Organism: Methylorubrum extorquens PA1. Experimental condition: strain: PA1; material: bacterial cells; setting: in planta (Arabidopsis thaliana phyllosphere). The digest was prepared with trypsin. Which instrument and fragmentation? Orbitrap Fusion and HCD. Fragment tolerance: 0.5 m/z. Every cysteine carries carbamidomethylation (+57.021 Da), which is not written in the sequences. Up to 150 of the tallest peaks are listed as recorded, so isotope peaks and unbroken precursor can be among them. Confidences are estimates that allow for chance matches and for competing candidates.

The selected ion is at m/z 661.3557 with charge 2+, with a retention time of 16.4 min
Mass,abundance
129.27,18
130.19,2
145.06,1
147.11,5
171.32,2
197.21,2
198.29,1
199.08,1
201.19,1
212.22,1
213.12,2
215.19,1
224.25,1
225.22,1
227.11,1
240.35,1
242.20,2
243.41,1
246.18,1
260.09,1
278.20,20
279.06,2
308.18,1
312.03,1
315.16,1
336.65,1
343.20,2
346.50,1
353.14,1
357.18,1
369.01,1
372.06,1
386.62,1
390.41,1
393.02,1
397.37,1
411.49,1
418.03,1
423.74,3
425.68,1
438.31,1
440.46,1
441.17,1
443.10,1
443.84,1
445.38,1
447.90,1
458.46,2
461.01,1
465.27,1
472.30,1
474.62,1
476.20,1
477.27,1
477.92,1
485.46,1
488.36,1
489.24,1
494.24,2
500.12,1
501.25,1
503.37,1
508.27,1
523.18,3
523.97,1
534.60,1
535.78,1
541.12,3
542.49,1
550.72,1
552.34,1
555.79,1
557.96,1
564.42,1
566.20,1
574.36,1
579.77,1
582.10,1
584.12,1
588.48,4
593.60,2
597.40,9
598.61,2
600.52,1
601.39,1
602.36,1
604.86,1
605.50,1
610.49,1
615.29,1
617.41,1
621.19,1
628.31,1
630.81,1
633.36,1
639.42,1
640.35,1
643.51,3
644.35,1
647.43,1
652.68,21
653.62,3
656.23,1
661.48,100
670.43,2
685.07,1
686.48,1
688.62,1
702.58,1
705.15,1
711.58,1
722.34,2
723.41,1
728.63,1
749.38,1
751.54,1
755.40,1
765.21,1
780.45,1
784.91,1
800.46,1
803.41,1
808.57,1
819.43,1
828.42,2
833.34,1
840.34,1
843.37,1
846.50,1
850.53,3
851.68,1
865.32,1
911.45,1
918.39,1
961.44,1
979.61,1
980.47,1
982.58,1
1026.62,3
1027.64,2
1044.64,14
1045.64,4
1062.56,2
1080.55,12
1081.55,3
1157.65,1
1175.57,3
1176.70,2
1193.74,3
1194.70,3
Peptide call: KLTEKEVTDMK
Reliability: secure, 99%
Alternatives: n/a
Modified residues: none; Formula: C56H100N14O20S; Intensity explained: 40%; Bond coverage: 8 of 10; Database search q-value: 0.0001; Protein: Ubiquinol-cytochrome c reductase iron-sulfur subunit (petA, A0A1S1PAB1); Species: Methylorubrum extorquens; Neutral mass: 1320.697 Da
Marked peaks:
129.27,y1-H2O
147.11,y1
224.25,b2-H2O
242.20,b2
278.20,y2
343.20,b3
472.30,b4
494.24,y4
541.12,y9 2+
597.40,y10 2+
600.52,b5
652.68,precursor-H2O 2+
722.34,y6
723.41,y6 iso1
828.42,b7
850.53,y7
851.68,y7 iso1
1026.62,b9-H2O
1044.64,b9
1045.64,b9 iso1
1062.56,y9-H2O
1080.55,y9
1081.55,y9 iso1
1157.65,b10-H2O
1175.57,b10
1176.70,b10 iso1
1193.74,y10
1194.70,y10 iso1